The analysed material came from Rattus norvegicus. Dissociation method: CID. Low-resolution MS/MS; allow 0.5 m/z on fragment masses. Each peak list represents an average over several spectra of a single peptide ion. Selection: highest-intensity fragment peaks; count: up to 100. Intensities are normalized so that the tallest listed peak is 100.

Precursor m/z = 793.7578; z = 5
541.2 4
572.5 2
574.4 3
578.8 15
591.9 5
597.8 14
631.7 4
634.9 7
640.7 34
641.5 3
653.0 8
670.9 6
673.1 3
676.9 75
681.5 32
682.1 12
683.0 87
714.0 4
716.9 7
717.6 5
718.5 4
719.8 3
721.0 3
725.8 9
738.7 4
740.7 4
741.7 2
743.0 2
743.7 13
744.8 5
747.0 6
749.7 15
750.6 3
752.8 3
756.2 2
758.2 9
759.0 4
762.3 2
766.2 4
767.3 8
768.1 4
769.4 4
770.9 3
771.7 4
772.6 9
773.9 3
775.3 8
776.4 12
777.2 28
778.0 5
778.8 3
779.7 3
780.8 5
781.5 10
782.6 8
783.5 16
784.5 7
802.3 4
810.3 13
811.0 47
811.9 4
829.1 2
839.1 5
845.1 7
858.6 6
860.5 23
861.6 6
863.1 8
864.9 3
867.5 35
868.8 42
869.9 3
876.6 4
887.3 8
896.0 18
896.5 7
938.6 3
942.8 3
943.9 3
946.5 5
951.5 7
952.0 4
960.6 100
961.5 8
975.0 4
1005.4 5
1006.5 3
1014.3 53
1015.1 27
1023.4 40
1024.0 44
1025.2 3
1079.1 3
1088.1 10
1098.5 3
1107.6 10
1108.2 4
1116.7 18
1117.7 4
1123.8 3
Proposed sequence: GHTGPSSNSDHGTEAGQIGEPGTATGEAGPSC[Carbamidomethyl]SSASDKLPR (0.90)
Modifications: carbamidomethylation on C32 | Molecular formula: C158H250N52O66S | Theoretical neutral mass: 3963.7525 Da | Bonds covered: 6 of 40 | Protein: Protein phosphatase 1G (Ppm1g, F1LNI5) | Order not shown by the fragments: G1-Q17, G19-E20, P21-A24, T25-G26, E27-A28, G29-R41
Ion assignments: 960.6 = y9+ or b20++ | 683.0 = b14++ or y21+++ | 811.0 = b17++ | 868.8 = b28+++ | 1023.4 = y21++ | 867.5 = b18++ | 640.7 = b20+++ | 681.5 = y13++ | 860.5 = y17++ | 1116.7 = y23++ | 896.0 = b19++ or y18++ | 749.7 = b24+++ | 781.5 = y15++ | 1088.1 = b23++ or y22++ | 725.8 = b23+++ or y22+++